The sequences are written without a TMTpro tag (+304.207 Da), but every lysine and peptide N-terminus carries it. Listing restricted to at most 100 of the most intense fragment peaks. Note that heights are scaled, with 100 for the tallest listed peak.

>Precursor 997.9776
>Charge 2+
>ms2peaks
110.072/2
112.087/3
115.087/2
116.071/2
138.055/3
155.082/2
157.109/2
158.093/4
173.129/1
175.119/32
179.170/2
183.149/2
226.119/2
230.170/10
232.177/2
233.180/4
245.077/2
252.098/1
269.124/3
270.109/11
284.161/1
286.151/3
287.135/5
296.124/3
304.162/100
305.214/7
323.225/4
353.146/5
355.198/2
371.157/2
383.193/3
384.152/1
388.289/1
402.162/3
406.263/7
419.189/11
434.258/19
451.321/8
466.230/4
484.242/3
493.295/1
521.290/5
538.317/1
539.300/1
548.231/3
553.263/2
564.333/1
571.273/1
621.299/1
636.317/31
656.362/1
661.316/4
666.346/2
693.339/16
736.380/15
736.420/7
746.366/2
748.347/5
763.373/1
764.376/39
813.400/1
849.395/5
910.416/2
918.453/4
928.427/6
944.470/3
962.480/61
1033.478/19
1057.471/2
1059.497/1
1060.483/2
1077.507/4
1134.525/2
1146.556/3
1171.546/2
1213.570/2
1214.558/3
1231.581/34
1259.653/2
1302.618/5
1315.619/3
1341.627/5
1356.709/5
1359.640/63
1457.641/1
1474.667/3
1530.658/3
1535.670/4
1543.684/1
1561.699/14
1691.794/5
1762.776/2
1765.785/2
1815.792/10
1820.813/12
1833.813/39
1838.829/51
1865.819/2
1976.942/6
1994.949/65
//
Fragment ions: 112.087 [R-NH3 immonium], 155.082 [int. PG], 157.109 [y1-H2O], 158.093 [y1-NH3], 175.119 [y1], 226.119 [int. GAP], 245.077 [int. EN(deam)], 270.109 [int. PGD], 286.151 [y2-H2O], 287.135 [y2-NH3], 304.162 [y2], 305.214 [intact tag], 383.193 [int. PGDL], 402.162 [y3-NH3], 406.263 [a1], 419.189 [y3], 434.258 [b1], 484.242 [int. PGDLT], 493.295 [a2], 521.290 [b2], 548.231 [y4], 571.273 [int. PGDLTS], 636.317 [b3], 661.316 [y5], 693.339 [b4], 736.380 [a5], 746.366 [b5-H2O], 748.347 [y6], 764.376 [b5], 849.395 [y7], 918.453 [b7], 944.470 [y8-H2O], 962.480 [y8], 1033.478 [b8], 1059.497 [y9-H2O], 1060.483 [y9-NH3], 1077.507 [y9], 1134.525 [y10], 1146.556 [b9], 1213.570 [y11-H2O], 1214.558 [y11-NH3], 1231.581 [y11], 1302.618 [y12], 1341.627 [y13-H2O], 1359.640 [y13], 1457.641 [y14-NH3], 1474.667 [y14], 1543.684 [y15-H2O], 1561.699 [y15], 1691.794 [b14], 1994.949 [precursor]
Ranked matches:
1) ESDGAPGDLTSLEN(deam)ER: 99%
Modifications: deamidation on N14
Elemental formula: C75[13C]7H132N20[15N]2O35
Monoisotopic mass: 1993.9401 Da
Precursor mass error: +0.3 ppm
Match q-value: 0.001
Protein match: Sorbin and SH3 domain-containing protein 1 (SORBS1, Q9BX66)
Residues: 664-679
Taxon: Homo sapiens
Measured neutral mass: 1993.941 Da
Order not fixed by the main ion series: none

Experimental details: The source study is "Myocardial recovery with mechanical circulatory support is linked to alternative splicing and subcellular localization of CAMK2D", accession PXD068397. Source species: Homo sapiens. The peptides come from proteins digested with trypsin. Data were collected on Q Exactive HF-X. Fragments with a clear isotope pattern were recalculated as singly charged ions.